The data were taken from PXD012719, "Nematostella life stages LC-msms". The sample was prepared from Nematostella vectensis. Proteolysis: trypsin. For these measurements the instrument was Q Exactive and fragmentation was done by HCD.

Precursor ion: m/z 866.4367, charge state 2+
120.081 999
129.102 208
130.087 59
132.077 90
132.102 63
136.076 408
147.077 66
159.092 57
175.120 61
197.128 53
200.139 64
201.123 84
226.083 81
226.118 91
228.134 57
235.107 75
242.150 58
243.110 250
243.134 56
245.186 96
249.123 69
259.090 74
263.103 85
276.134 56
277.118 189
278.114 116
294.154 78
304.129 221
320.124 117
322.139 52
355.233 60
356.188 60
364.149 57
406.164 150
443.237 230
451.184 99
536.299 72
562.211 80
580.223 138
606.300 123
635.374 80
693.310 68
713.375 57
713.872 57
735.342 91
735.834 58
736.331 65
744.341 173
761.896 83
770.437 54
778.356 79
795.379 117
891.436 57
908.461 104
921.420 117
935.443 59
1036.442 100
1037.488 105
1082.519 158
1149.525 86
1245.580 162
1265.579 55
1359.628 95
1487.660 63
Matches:
1. SSFEEINKFYNQIL (confidence 0.99)
Formula: C80H118N18O25; Matched intensity: 61%; Backbone bonds with an ion: 10 of 13; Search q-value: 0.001; Organism: Nematostella vectensis; Peptide ends: one end was not made by the enzyme; Order not fixed by the main ion series: S1-F3, N7-K8
Matched peaks: imm F (120.081); y1 (132.102); imm Y (136.076); a2 (147.077); int. IN-CO (200.139); int. IN (228.134); int. SF (235.107); int. QI (242.150); int. NQ (243.110); int. EI (243.134); y2 (245.186); int. FE-CO (249.123); int. FE (277.118); int. YN (278.114); b3-H2O (304.129); b3 (322.139); y3-H2O (355.233); int. SFE (364.149); int. FEE (406.164); b4 (451.184); b5-H2O (562.211); b5 (580.223); b6 (693.310); b12-H2O++ (735.342); b12-NH3++ (735.834); b12-NH3++ M+1 (736.331); b12++ (744.341); b8 (935.443); b9 (1082.519); b10 (1245.580); b11 (1359.628); b12 (1487.660)